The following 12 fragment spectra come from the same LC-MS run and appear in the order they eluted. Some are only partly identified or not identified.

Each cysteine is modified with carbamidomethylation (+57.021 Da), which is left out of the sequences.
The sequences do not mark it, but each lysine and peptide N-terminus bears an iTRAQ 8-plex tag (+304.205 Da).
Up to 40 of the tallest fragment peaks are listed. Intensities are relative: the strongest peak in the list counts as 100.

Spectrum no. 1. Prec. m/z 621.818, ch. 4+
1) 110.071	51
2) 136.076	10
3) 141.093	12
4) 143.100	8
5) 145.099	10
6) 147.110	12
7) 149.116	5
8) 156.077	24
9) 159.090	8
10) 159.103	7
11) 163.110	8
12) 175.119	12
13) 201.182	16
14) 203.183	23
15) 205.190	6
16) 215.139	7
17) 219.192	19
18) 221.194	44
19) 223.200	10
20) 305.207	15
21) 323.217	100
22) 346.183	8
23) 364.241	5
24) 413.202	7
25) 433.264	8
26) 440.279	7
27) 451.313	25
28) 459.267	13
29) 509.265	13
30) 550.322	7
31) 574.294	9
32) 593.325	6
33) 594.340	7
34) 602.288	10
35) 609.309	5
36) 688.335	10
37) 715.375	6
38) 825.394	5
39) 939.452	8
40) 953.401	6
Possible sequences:
1. LEGQNHYALVTEHNDLGGGR 90%
Molecular formula: C99[13C]7H166N33[15N]O35
Theoretical neutral mass: 2483.2460 Da
Backbone bonds with an ion: 7 of 19
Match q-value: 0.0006
Protein: F-actin-capping protein subunit alpha (C7M84_018829, A0A3R7QCH9)
Species: Penaeus vannamei
Assignments:
1) 110.071	51 <immonium H>
2) 136.076	10 <immonium Y>
3) 141.093	12 <n/a>
4) 143.100	8 <n/a>
5) 145.099	10 <n/a>
6) 147.110	12 <n/a>
7) 149.116	5 <n/a>
8) 156.077	24 <n/a>
9) 159.090	8 <n/a>
10) 159.103	7 <n/a>
11) 163.110	8 <n/a>
12) 175.119	12 <y1>
13) 201.182	16 <n/a>
14) 203.183	23 <n/a>
15) 205.190	6 <n/a>
16) 215.139	7 <n/a>
17) 219.192	19 <n/a>
18) 221.194	44 <n/a>
19) 223.200	10 <n/a>
20) 305.207	15 <n/a>
21) 323.217	100 <n/a>
22) 346.183	8 <y4>
23) 364.241	5 <n/a>
24) 413.202	7 <y8(2+)>
25) 433.264	8 <n/a>
26) 440.279	7 <n/a>
27) 451.313	25 <n/a>
28) 459.267	13 <y5>
29) 509.265	13 <n/a>
30) 550.322	7 <n/a>
31) 574.294	9 <y6>
32) 593.325	6 <n/a>
33) 594.340	7 <n/a>
34) 602.288	10 <n/a>
35) 609.309	5 <b8(2+)>
36) 688.335	10 <y7>
37) 715.375	6 <n/a>
38) 825.394	5 <y8>
39) 939.452	8 <n/a>
40) 953.401	6 <n/a>

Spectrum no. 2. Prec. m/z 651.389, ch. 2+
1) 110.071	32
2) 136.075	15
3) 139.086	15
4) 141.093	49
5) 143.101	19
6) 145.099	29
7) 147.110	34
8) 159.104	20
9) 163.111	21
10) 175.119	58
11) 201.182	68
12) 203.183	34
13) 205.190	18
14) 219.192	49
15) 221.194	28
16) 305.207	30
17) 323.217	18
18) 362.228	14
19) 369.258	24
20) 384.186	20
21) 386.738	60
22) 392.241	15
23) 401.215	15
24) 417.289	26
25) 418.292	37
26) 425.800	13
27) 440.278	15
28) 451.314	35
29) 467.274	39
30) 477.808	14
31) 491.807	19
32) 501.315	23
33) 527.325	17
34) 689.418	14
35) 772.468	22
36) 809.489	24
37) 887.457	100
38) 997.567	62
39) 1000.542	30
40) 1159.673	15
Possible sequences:
1. STPVLVPER 90%
Molecular formula: C51[13C]7H100N15[15N]O17
Theoretical neutral mass: 1300.7658 Da
Backbone bonds with an ion: 5 of 8
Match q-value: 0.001
Protein: Smoothelin domain-containing protein (C7M84_000069, A0A3R7PSG3)
Species: Penaeus vannamei
Assignments:
1) 110.071	32 <n/a>
2) 136.075	15 <n/a>
3) 139.086	15 <n/a>
4) 141.093	49 <n/a>
5) 143.101	19 <n/a>
6) 145.099	29 <n/a>
7) 147.110	34 <n/a>
8) 159.104	20 <n/a>
9) 163.111	21 <n/a>
10) 175.119	58 <y1>
11) 201.182	68 <n/a>
12) 203.183	34 <n/a>
13) 205.190	18 <n/a>
14) 219.192	49 <n/a>
15) 221.194	28 <n/a>
16) 305.207	30 <n/a>
17) 323.217	18 <n/a>
18) 362.228	14 <n/a>
19) 369.258	24 <n/a>
20) 384.186	20 <y3-NH3>
21) 386.738	60 <n/a>
22) 392.241	15 <b1>
23) 401.215	15 <y3>
24) 417.289	26 <n/a>
25) 418.292	37 <n/a>
26) 425.800	13 <n/a>
27) 440.278	15 <n/a>
28) 451.314	35 <n/a>
29) 467.274	39 <n/a>
30) 477.808	14 <n/a>
31) 491.807	19 <n/a>
32) 501.315	23 <n/a>
33) 527.325	17 <n/a>
34) 689.418	14 <b4>
35) 772.468	22 <n/a>
36) 809.489	24 <y7>
37) 887.457	100 <n/a>
38) 997.567	62 <n/a>
39) 1000.542	30 <n/a>
40) 1159.673	15 <n/a>

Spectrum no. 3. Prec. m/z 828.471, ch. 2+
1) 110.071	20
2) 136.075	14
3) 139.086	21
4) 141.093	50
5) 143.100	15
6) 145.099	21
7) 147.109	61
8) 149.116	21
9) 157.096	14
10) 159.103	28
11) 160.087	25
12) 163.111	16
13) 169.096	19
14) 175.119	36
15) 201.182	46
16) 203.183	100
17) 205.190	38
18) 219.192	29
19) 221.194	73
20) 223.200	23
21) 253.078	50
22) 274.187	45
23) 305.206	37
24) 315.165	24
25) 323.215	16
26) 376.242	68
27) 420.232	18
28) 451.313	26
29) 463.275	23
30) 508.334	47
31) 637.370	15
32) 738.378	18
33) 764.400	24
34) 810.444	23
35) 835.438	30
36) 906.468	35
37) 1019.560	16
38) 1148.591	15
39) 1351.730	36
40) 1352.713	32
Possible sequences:
1. ASATEAALEGK 99%
Molecular formula: C57[13C]14H122N18[15N]2O24
Theoretical neutral mass: 1654.9351 Da
Backbone bonds with an ion: 8 of 10
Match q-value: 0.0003
Protein: Putative xanthine dehydrogenase-like (C7M84_017828, A0A3R7LTW6)
Species: Penaeus vannamei
Assignments:
1) 110.071	20 <n/a>
2) 136.075	14 <n/a>
3) 139.086	21 <n/a>
4) 141.093	50 <n/a>
5) 143.100	15 <n/a>
6) 145.099	21 <n/a>
7) 147.109	61 <n/a>
8) 149.116	21 <n/a>
9) 157.096	14 <n/a>
10) 159.103	28 <n/a>
11) 160.087	25 <n/a>
12) 163.111	16 <n/a>
13) 169.096	19 <n/a>
14) 175.119	36 <n/a>
15) 201.182	46 <n/a>
16) 203.183	100 <n/a>
17) 205.190	38 <n/a>
18) 219.192	29 <n/a>
19) 221.194	73 <n/a>
20) 223.200	23 <n/a>
21) 253.078	50 <n/a>
22) 274.187	45 <n/a>
23) 305.206	37 <n/a>
24) 315.165	24 <n/a>
25) 323.215	16 <n/a>
26) 376.242	68 <b1>
27) 420.232	18 <n/a>
28) 451.313	26 <y1>
29) 463.275	23 <b2>
30) 508.334	47 <y2>
31) 637.370	15 <y3>
32) 738.378	18 <n/a>
33) 764.400	24 <b5>
34) 810.444	23 <n/a>
35) 835.438	30 <b6>
36) 906.468	35 <b7>
37) 1019.560	16 <b8>
38) 1148.591	15 <b9>
39) 1351.730	36 <n/a>
40) 1352.713	32 <n/a>

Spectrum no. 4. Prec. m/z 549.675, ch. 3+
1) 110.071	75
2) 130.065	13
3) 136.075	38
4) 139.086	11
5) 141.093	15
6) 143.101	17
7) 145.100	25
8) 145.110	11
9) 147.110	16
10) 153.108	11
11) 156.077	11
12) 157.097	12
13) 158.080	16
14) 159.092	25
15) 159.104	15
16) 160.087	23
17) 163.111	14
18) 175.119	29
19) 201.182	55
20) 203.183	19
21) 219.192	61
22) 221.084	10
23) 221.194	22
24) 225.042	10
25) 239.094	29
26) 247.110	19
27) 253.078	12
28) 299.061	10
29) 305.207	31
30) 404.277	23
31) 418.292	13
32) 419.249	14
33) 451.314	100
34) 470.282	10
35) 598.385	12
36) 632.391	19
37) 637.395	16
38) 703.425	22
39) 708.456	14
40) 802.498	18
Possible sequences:
1. VIDAVHSAVK 98%
Molecular formula: C60[13C]14H127N19[15N]2O20
Theoretical neutral mass: 1645.9977 Da
Backbone bonds with an ion: 6 of 9
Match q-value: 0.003
Protein: Putative cytochrome b-c1 complex subunit 2, mitochondrial (C7M84_005801, A0A3R7MMN9)
Species: Penaeus vannamei
Assignments:
1) 110.071	75 <immonium H>
2) 130.065	13 <n/a>
3) 136.075	38 <n/a>
4) 139.086	11 <n/a>
5) 141.093	15 <n/a>
6) 143.101	17 <n/a>
7) 145.100	25 <n/a>
8) 145.110	11 <n/a>
9) 147.110	16 <n/a>
10) 153.108	11 <n/a>
11) 156.077	11 <n/a>
12) 157.097	12 <n/a>
13) 158.080	16 <n/a>
14) 159.092	25 <n/a>
15) 159.104	15 <n/a>
16) 160.087	23 <n/a>
17) 163.111	14 <n/a>
18) 175.119	29 <n/a>
19) 201.182	55 <n/a>
20) 203.183	19 <n/a>
21) 219.192	61 <n/a>
22) 221.084	10 <n/a>
23) 221.194	22 <n/a>
24) 225.042	10 <n/a>
25) 239.094	29 <n/a>
26) 247.110	19 <n/a>
27) 253.078	12 <n/a>
28) 299.061	10 <n/a>
29) 305.207	31 <n/a>
30) 404.277	23 <b1>
31) 418.292	13 <n/a>
32) 419.249	14 <n/a>
33) 451.314	100 <y1>
34) 470.282	10 <b6(2+)>
35) 598.385	12 <n/a>
36) 632.391	19 <b3>
37) 637.395	16 <n/a>
38) 703.425	22 <b4>
39) 708.456	14 <y4>
40) 802.498	18 <b5>

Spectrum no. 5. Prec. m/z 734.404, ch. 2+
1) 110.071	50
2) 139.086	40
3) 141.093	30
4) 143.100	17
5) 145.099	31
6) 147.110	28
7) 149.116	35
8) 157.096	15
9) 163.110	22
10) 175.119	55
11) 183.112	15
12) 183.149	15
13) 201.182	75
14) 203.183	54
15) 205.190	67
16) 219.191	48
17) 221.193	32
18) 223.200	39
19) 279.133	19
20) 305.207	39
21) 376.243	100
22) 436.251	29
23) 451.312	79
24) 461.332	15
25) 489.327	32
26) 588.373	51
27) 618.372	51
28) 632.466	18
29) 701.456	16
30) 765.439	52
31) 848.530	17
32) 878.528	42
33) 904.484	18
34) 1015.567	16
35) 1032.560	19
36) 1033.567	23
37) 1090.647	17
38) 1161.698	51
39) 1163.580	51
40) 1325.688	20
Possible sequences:
1. MQFVGISPER 90%
Molecular formula: C58[13C]7H106N17[15N]O18S
Theoretical neutral mass: 1466.7858 Da
Backbone bonds with an ion: 3 of 9
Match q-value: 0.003
Protein: Dolichyl-diphosphooligosaccharide--protein glycosyltransferase subunit DAD1 (C7M84_006541, A0A3R7P460)
Species: Penaeus vannamei
Assignments:
1) 110.071	50 <n/a>
2) 139.086	40 <n/a>
3) 141.093	30 <n/a>
4) 143.100	17 <n/a>
5) 145.099	31 <n/a>
6) 147.110	28 <n/a>
7) 149.116	35 <n/a>
8) 157.096	15 <n/a>
9) 163.110	22 <n/a>
10) 175.119	55 <y1>
11) 183.112	15 <n/a>
12) 183.149	15 <n/a>
13) 201.182	75 <n/a>
14) 203.183	54 <n/a>
15) 205.190	67 <n/a>
16) 219.191	48 <n/a>
17) 221.193	32 <n/a>
18) 223.200	39 <n/a>
19) 279.133	19 <n/a>
20) 305.207	39 <n/a>
21) 376.243	100 <n/a>
22) 436.251	29 <b1>
23) 451.312	79 <n/a>
24) 461.332	15 <n/a>
25) 489.327	32 <n/a>
26) 588.373	51 <n/a>
27) 618.372	51 <n/a>
28) 632.466	18 <n/a>
29) 701.456	16 <n/a>
30) 765.439	52 <n/a>
31) 848.530	17 <n/a>
32) 878.528	42 <n/a>
33) 904.484	18 <y8>
34) 1015.567	16 <n/a>
35) 1032.560	19 <y9>
36) 1033.567	23 <y9 iso1>
37) 1090.647	17 <n/a>
38) 1161.698	51 <n/a>
39) 1163.580	51 <n/a>
40) 1325.688	20 <n/a>

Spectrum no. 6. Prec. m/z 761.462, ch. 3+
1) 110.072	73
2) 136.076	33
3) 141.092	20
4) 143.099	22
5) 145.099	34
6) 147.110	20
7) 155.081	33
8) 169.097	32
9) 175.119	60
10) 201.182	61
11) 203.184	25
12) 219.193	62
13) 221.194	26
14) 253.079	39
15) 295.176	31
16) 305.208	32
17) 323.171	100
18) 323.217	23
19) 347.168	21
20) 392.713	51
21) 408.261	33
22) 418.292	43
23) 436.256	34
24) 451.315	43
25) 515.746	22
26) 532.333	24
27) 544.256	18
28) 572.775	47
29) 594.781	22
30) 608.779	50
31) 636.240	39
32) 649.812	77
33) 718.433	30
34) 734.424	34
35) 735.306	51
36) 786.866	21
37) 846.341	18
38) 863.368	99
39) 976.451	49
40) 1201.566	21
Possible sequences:
1. IEIKLDDIPEGK 90%
Molecular formula: C82[13C]21H176N23[15N]3O30
Theoretical neutral mass: 2281.3661 Da
Backbone bonds with an ion: 4 of 11
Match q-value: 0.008
Protein: Ubiquinol-cytochrome c reductase, Rieske iron-sulfur polypeptide 1 (C7M84_011510, A0A3R7Q749)
Species: Penaeus vannamei
Assignments:
1) 110.072	73 <n/a>
2) 136.076	33 <n/a>
3) 141.092	20 <n/a>
4) 143.099	22 <n/a>
5) 145.099	34 <n/a>
6) 147.110	20 <n/a>
7) 155.081	33 <n/a>
8) 169.097	32 <n/a>
9) 175.119	60 <n/a>
10) 201.182	61 <n/a>
11) 203.184	25 <n/a>
12) 219.193	62 <n/a>
13) 221.194	26 <n/a>
14) 253.079	39 <n/a>
15) 295.176	31 <n/a>
16) 305.208	32 <n/a>
17) 323.171	100 <n/a>
18) 323.217	23 <n/a>
19) 347.168	21 <n/a>
20) 392.713	51 <n/a>
21) 408.261	33 <n/a>
22) 418.292	43 <b1>
23) 436.256	34 <n/a>
24) 451.315	43 <y1>
25) 515.746	22 <n/a>
26) 532.333	24 <n/a>
27) 544.256	18 <n/a>
28) 572.775	47 <n/a>
29) 594.781	22 <n/a>
30) 608.779	50 <n/a>
31) 636.240	39 <n/a>
32) 649.812	77 <n/a>
33) 718.433	30 <b7(2+)>
34) 734.424	34 <y4>
35) 735.306	51 <n/a>
36) 786.866	21 <n/a>
37) 846.341	18 <n/a>
38) 863.368	99 <n/a>
39) 976.451	49 <n/a>
40) 1201.566	21 <n/a>

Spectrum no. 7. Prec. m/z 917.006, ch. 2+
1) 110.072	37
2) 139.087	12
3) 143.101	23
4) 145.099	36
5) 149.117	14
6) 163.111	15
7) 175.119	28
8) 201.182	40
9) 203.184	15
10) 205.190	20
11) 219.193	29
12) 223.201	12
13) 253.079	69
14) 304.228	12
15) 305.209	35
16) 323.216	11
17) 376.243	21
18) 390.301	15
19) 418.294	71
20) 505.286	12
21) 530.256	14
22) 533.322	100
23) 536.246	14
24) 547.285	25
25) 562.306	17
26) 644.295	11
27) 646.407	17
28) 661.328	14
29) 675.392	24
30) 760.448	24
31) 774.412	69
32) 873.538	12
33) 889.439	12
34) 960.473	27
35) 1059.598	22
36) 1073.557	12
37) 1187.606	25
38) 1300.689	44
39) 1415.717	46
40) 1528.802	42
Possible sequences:
1. IDINIADINPTSSR 99%
Molecular formula: C71[13C]7H133N22[15N]O27
Theoretical neutral mass: 1831.9946 Da
Backbone bonds with an ion: 10 of 13
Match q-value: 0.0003
Assignments:
1) 110.072	37 <n/a>
2) 139.087	12 <n/a>
3) 143.101	23 <n/a>
4) 145.099	36 <n/a>
5) 149.117	14 <n/a>
6) 163.111	15 <n/a>
7) 175.119	28 <y1>
8) 201.182	40 <n/a>
9) 203.184	15 <n/a>
10) 205.190	20 <n/a>
11) 219.193	29 <n/a>
12) 223.201	12 <n/a>
13) 253.079	69 <n/a>
14) 304.228	12 <n/a>
15) 305.209	35 <n/a>
16) 323.216	11 <n/a>
17) 376.243	21 <n/a>
18) 390.301	15 <a1>
19) 418.294	71 <b1>
20) 505.286	12 <n/a>
21) 530.256	14 <y5-NH3>
22) 533.322	100 <b2>
23) 536.246	14 <n/a>
24) 547.285	25 <y5>
25) 562.306	17 <n/a>
26) 644.295	11 <y6-NH3>
27) 646.407	17 <b3>
28) 661.328	14 <y6>
29) 675.392	24 <n/a>
30) 760.448	24 <b4>
31) 774.412	69 <y7>
32) 873.538	12 <b5>
33) 889.439	12 <y8>
34) 960.473	27 <y9>
35) 1059.598	22 <b7>
36) 1073.557	12 <y10>
37) 1187.606	25 <y11>
38) 1300.689	44 <y12>
39) 1415.717	46 <y13>
40) 1528.802	42 <n/a>

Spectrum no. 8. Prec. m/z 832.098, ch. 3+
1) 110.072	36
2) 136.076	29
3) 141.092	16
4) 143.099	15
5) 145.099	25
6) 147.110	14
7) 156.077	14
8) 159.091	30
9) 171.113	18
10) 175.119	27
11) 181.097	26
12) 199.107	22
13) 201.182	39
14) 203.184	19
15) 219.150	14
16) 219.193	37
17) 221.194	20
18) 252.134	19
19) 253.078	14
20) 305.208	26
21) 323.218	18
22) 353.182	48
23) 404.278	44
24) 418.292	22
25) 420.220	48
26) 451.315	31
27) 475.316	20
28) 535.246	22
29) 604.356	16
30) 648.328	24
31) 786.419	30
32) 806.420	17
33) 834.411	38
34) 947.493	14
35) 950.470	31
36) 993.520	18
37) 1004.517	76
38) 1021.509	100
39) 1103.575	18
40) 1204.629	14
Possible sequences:
1. VASEDSGAPTATVGLWIDTGSR 99%
Molecular formula: C100[13C]7H172N29[15N]O38
Theoretical neutral mass: 2493.2654 Da
Backbone bonds with an ion: 14 of 21
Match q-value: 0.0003
Protein: Mitochondrial-processing peptidase subunit beta (C7M84_006669, A0A3R7STU0)
Species: Penaeus vannamei
Assignments:
1) 110.072	36 <n/a>
2) 136.076	29 <n/a>
3) 141.092	16 <n/a>
4) 143.099	15 <n/a>
5) 145.099	25 <n/a>
6) 147.110	14 <n/a>
7) 156.077	14 <n/a>
8) 159.091	30 <immonium W>
9) 171.113	18 <int. GL>
10) 175.119	27 <y1>
11) 181.097	26 <int. PT-H2O>
12) 199.107	22 <int. PT>
13) 201.182	39 <n/a>
14) 203.184	19 <n/a>
15) 219.150	14 <n/a>
16) 219.193	37 <n/a>
17) 221.194	20 <n/a>
18) 252.134	19 <n/a>
19) 253.078	14 <n/a>
20) 305.208	26 <n/a>
21) 323.218	18 <n/a>
22) 353.182	48 <n/a>
23) 404.278	44 <b1>
24) 418.292	22 <n/a>
25) 420.220	48 <y4>
26) 451.315	31 <n/a>
27) 475.316	20 <b2>
28) 535.246	22 <y5>
29) 604.356	16 <n/a>
30) 648.328	24 <y6>
31) 786.419	30 <n/a>
32) 806.420	17 <b5>
33) 834.411	38 <y7>
34) 947.493	14 <y8>
35) 950.470	31 <b7>
36) 993.520	18 <a8>
37) 1004.517	76 <y9>
38) 1021.509	100 <b8>
39) 1103.575	18 <y10>
40) 1204.629	14 <y11>

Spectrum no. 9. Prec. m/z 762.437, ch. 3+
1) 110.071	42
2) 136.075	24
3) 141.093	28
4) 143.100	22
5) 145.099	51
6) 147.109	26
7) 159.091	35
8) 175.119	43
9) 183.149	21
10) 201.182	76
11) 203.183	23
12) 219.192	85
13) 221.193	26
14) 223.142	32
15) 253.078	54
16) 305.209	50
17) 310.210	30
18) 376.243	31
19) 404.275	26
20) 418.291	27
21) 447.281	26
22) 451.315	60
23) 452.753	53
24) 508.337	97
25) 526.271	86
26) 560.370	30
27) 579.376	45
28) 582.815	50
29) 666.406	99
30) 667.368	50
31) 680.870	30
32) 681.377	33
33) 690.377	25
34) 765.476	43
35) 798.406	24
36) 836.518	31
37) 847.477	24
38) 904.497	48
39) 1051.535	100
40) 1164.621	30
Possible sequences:
1. AALSAEGM(ox)ILTAAVSAGK 99%
Molecular formula: C85[13C]14H173N25[15N]2O31S
Theoretical neutral mass: 2284.2922 Da
Backbone bonds with an ion: 13 of 17
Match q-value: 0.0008
Protein: Chitinase (C7M84_014266, A0A3R7LZP9)
Species: Penaeus vannamei
Assignments:
1) 110.071	42 <n/a>
2) 136.075	24 <n/a>
3) 141.093	28 <n/a>
4) 143.100	22 <n/a>
5) 145.099	51 <n/a>
6) 147.109	26 <n/a>
7) 159.091	35 <n/a>
8) 175.119	43 <n/a>
9) 183.149	21 <n/a>
10) 201.182	76 <n/a>
11) 203.183	23 <n/a>
12) 219.192	85 <n/a>
13) 221.193	26 <n/a>
14) 223.142	32 <n/a>
15) 253.078	54 <n/a>
16) 305.209	50 <tag ion>
17) 310.210	30 <n/a>
18) 376.243	31 <b1>
19) 404.275	26 <n/a>
20) 418.291	27 <n/a>
21) 447.281	26 <b2>
22) 451.315	60 <y1>
23) 452.753	53 <n/a>
24) 508.337	97 <y2>
25) 526.271	86 <n/a>
26) 560.370	30 <b3>
27) 579.376	45 <y3>
28) 582.815	50 <n/a>
29) 666.406	99 <y4>
30) 667.368	50 <n/a>
31) 680.870	30 <n/a>
32) 681.377	33 <n/a>
33) 690.377	25 <n/a>
34) 765.476	43 <y5>
35) 798.406	24 <n/a>
36) 836.518	31 <y6>
37) 847.477	24 <b6>
38) 904.497	48 <b7>
39) 1051.535	100 <b8>
40) 1164.621	30 <b9>

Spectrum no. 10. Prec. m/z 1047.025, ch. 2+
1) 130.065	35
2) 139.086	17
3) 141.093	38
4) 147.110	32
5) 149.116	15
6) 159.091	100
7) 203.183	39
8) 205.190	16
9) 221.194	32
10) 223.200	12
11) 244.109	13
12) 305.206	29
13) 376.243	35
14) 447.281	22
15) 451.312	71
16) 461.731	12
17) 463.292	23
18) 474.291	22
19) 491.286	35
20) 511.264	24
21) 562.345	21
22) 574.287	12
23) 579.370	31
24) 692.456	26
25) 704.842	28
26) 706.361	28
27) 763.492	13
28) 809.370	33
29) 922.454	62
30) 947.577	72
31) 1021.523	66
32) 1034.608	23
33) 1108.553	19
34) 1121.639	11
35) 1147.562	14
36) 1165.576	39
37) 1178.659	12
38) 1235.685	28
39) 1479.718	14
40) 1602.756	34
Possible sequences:
1. WPDIAAECENFLAPR 60%
Assignments:
1) 130.065	35 <n/a>
2) 139.086	17 <n/a>
3) 141.093	38 <n/a>
4) 147.110	32 <n/a>
5) 149.116	15 <n/a>
6) 159.091	100 <immonium W>
7) 203.183	39 <n/a>
8) 205.190	16 <n/a>
9) 221.194	32 <n/a>
10) 223.200	12 <n/a>
11) 244.109	13 <n/a>
12) 305.206	29 <n/a>
13) 376.243	35 <n/a>
14) 447.281	22 <n/a>
15) 451.312	71 <n/a>
16) 461.731	12 <n/a>
17) 463.292	23 <a1>
18) 474.291	22 <n/a>
19) 491.286	35 <b1>
20) 511.264	24 <n/a>
21) 562.345	21 <n/a>
22) 574.287	12 <n/a>
23) 579.370	31 <n/a>
24) 692.456	26 <n/a>
25) 704.842	28 <n/a>
26) 706.361	28 <n/a>
27) 763.492	13 <n/a>
28) 809.370	33 <n/a>
29) 922.454	62 <n/a>
30) 947.577	72 <n/a>
31) 1021.523	66 <n/a>
32) 1034.608	23 <n/a>
33) 1108.553	19 <n/a>
34) 1121.639	11 <n/a>
35) 1147.562	14 <n/a>
36) 1165.576	39 <n/a>
37) 1178.659	12 <n/a>
38) 1235.685	28 <n/a>
39) 1479.718	14 <n/a>
40) 1602.756	34 <y14>

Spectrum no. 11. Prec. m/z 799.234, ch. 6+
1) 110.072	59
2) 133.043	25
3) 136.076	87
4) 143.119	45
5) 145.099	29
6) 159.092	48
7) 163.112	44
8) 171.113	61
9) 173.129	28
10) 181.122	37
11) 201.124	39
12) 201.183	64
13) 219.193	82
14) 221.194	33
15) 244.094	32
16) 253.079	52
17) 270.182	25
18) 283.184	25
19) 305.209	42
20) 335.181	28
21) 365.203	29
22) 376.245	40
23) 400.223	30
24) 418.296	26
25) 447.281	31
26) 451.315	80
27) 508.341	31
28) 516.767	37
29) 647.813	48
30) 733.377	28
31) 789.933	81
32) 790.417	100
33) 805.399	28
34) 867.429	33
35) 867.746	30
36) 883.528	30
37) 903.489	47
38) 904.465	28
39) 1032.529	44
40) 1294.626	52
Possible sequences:
1. GNEQGLEFDLVVAVTDGAADAALDGLHENTEFNHYGAHGK 60%
Assignments:
1) 110.072	59 <immonium H>
2) 133.043	25 <n/a>
3) 136.076	87 <immonium Y>
4) 143.119	45 <n/a>
5) 145.099	29 <n/a>
6) 159.092	48 <n/a>
7) 163.112	44 <n/a>
8) 171.113	61 <n/a>
9) 173.129	28 <n/a>
10) 181.122	37 <n/a>
11) 201.124	39 <n/a>
12) 201.183	64 <n/a>
13) 219.193	82 <n/a>
14) 221.194	33 <n/a>
15) 244.094	32 <int. DGA>
16) 253.079	52 <n/a>
17) 270.182	25 <int. VVA>
18) 283.184	25 <n/a>
19) 305.209	42 <n/a>
20) 335.181	28 <n/a>
21) 365.203	29 <n/a>
22) 376.245	40 <n/a>
23) 400.223	30 <n/a>
24) 418.296	26 <n/a>
25) 447.281	31 <n/a>
26) 451.315	80 <y1>
27) 508.341	31 <y2>
28) 516.767	37 <n/a>
29) 647.813	48 <n/a>
30) 733.377	28 <b4>
31) 789.933	81 <n/a>
32) 790.417	100 <n/a>
33) 805.399	28 <y19(3+)>
34) 867.429	33 <y21(3+)>
35) 867.746	30 <n/a>
36) 883.528	30 <n/a>
37) 903.489	47 <b6>
38) 904.465	28 <n/a>
39) 1032.529	44 <b7>
40) 1294.626	52 <b9>

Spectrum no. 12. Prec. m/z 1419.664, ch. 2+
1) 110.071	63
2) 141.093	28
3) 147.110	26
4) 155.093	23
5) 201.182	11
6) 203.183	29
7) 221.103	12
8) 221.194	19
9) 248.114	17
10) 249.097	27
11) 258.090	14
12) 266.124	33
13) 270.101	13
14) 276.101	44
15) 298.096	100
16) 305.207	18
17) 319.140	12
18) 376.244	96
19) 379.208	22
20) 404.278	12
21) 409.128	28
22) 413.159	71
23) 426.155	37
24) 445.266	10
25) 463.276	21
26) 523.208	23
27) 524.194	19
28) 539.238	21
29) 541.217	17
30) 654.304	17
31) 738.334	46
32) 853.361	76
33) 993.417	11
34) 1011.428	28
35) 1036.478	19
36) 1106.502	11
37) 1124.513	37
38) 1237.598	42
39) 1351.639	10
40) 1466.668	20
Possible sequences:
1. ASCDDGTLINDSSLGNFIIQHCP 99%
Molecular formula: C112[13C]7H188N33[15N]O42S2
Theoretical neutral mass: 2837.3267 Da
Backbone bonds with an ion: 13 of 22
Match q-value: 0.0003
Protein: Leucine rich repeat only protein 3 (A0A2R3SJZ5)
Species: Penaeus vannamei
Assignments:
1) 110.071	63 <immonium H>
2) 141.093	28 <n/a>
3) 147.110	26 <n/a>
4) 155.093	23 <n/a>
5) 201.182	11 <n/a>
6) 203.183	29 <n/a>
7) 221.103	12 <n/a>
8) 221.194	19 <n/a>
9) 248.114	17 <n/a>
10) 249.097	27 <n/a>
11) 258.090	14 <y2-H2O>
12) 266.124	33 <int. QH>
13) 270.101	13 <int. HC-CO>
14) 276.101	44 <y2>
15) 298.096	100 <int. HC>
16) 305.207	18 <n/a>
17) 319.140	12 <int. GNF>
18) 376.244	96 <b1>
19) 379.208	22 <int. IQH>
20) 404.278	12 <n/a>
21) 409.128	28 <n/a>
22) 413.159	71 <y3>
23) 426.155	37 <int. QHC>
24) 445.266	10 <b2-H2O>
25) 463.276	21 <b2>
26) 523.208	23 <y4-H2O>
27) 524.194	19 <y4-NH3>
28) 539.238	21 <int. IQHC>
29) 541.217	17 <y4>
30) 654.304	17 <y5>
31) 738.334	46 <b4>
32) 853.361	76 <b5>
33) 993.417	11 <b7-H2O>
34) 1011.428	28 <b7>
35) 1036.478	19 <n/a>
36) 1106.502	11 <b8-H2O>
37) 1124.513	37 <b8>
38) 1237.598	42 <b9>
39) 1351.639	10 <b10>
40) 1466.668	20 <b11>

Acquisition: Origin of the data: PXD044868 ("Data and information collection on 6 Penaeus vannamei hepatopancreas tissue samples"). Sampled organism(s): Penaeus vannamei. The enzyme used for digestion was trypsin. Measured on Q Exactive HF.